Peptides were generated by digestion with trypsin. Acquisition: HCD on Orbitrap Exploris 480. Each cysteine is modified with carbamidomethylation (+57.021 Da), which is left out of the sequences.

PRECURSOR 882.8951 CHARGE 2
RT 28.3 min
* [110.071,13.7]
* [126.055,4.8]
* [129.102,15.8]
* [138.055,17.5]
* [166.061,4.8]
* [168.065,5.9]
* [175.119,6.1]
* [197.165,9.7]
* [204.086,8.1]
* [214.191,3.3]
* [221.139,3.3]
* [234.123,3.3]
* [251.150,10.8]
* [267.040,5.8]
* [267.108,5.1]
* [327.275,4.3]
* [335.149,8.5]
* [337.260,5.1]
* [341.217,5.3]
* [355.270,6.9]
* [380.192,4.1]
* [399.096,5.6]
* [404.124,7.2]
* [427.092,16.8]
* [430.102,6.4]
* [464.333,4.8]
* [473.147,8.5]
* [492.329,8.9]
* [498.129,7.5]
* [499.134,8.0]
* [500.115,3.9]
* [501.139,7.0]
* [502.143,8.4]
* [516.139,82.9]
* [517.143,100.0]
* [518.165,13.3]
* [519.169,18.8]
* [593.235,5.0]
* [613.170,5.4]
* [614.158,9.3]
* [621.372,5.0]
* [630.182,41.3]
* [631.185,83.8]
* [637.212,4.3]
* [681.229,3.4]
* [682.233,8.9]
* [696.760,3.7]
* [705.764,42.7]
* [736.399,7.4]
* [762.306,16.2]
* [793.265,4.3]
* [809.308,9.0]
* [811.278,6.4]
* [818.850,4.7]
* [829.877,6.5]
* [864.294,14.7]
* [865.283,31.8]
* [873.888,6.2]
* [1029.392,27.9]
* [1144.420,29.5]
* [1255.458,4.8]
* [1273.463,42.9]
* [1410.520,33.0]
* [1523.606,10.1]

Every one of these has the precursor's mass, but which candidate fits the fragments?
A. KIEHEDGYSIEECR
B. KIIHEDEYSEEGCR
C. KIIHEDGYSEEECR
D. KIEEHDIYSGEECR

C, peptide KIIHEDGYSEEECR. How many b and y ions match? 6 for A, 14 for B, 16 for C and 6 for D.

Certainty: near certain, 99%
Assignments:
ion	m/z
y10	1273.463
y11^2	705.764
y11	1410.520
y9	1144.420
y8	1029.392
y12^2	762.306
Imm-H	110.071
y12	1523.606
y6	809.308
b4	492.329
y2	335.149
b6	736.399
b3	355.270
precursor-H2O^2	873.888
y1	175.119
b3-H2O	337.260
b5	621.372
y4	593.235
y10-H2O	1255.458
a4	464.333
y13^2	818.850
a3	327.275
int IHE	380.192
y11-H2O^2	696.760
a2	214.191